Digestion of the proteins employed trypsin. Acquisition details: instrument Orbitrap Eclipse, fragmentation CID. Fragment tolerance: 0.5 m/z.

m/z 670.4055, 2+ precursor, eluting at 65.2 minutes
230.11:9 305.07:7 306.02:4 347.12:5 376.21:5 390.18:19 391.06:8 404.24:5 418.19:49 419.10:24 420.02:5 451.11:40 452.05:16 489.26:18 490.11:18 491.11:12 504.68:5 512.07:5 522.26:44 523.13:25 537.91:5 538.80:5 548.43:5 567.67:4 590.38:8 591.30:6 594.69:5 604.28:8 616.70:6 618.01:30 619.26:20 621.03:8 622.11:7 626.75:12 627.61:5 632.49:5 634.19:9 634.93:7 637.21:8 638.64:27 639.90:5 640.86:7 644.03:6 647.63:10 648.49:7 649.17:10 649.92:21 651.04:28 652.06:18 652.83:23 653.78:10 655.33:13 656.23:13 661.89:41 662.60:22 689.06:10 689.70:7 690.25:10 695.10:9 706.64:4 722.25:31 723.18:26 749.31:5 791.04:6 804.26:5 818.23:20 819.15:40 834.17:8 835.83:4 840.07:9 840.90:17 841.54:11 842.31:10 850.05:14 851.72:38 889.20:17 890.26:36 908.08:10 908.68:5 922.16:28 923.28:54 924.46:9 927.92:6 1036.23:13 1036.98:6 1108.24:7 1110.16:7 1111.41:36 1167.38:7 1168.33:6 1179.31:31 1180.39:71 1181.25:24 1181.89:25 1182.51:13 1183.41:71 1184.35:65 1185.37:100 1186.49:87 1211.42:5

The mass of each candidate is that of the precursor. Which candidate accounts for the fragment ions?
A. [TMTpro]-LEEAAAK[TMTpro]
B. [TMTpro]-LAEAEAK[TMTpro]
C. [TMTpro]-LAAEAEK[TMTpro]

B, [TMTpro]-LAEAEAK[TMTpro].

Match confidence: near certain
What each peak is: 451.11 -> y1 | 522.26 -> y2 | 651.04 -> y3 | 722.25 -> y4 | 922.16 -> y6 | 418.19 -> b1 | 489.26 -> b2 | 618.01 -> b3 | 689.06 -> b4 | 818.23 -> b5 | 889.20 -> b6 | 634.19 -> y3-NH3 | 390.18 -> a1 | 590.38 -> a3 | 452.05 -> y1 isotope